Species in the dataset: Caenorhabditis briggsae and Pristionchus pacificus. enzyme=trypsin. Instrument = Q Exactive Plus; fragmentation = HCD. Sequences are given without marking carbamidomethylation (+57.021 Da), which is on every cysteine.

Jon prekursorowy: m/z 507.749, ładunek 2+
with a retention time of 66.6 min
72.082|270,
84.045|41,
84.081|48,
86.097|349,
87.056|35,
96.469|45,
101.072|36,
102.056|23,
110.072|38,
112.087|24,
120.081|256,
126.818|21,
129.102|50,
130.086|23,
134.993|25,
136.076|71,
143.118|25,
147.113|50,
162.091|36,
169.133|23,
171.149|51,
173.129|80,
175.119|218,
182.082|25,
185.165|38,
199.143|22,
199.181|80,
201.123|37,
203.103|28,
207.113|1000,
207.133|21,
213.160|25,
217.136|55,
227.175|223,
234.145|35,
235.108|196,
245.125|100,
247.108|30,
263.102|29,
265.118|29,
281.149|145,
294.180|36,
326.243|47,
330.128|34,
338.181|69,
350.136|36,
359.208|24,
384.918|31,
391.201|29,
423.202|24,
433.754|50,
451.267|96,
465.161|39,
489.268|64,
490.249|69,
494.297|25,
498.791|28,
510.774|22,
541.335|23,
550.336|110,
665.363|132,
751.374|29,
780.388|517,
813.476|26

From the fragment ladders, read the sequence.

The precursor ion at m/z 507.749 carries charge 2+, so its neutral mass is 1013.483 Da.

In the y series, reading runs from the C-terminus and begins at water plus a proton (19.018):
y1 175.119: +156.101 = R
y2 338.181: +163.062 = Y
y3 451.267: +113.086 = L/I
y4 550.336: +99.069 = V
y5 665.363: +115.027 = D
y6 780.388: +115.025 = D
Whole peptide (MH+) minus the last y ion: 234.10 = a mass that would fit A + Y, or F + S, or H + P

b-ion series, N-terminus onward, starting at 1.007 (a proton):
b2 235.108: +234.101 = a mass that would fit A + Y, or F + S, or H + P
b3 350.136: +115.028 = D
b4 465.161: +115.025 = D

Putting the steps together: [gap 234.101]DDVLYR. This is not a full sequence. Leu and Ile weigh the same, so both are written L.

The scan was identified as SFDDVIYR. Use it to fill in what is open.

Gap 234.101 -> SF (234.100)
Whole peptide: calculated 1013.482 Da, measured 1013.483.

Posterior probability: 0.99
Fragment matches: 72.082 -> imm(V); 86.097 -> imm(L/I); 112.087 -> imm(R-NH3); 120.081 -> imm(F); 136.076 -> imm(Y); 175.119 -> y1; 185.165 -> internal VI-CO; 207.113 -> a2; 213.160 -> internal VI; 235.108 -> b2; 263.102 -> internal FD; 330.128 -> internal DDV; 338.181 -> y2; 350.136 -> b3; 451.267 -> y3; 465.161 -> b4; 550.336 -> y4; 665.363 -> y5; 780.388 -> y6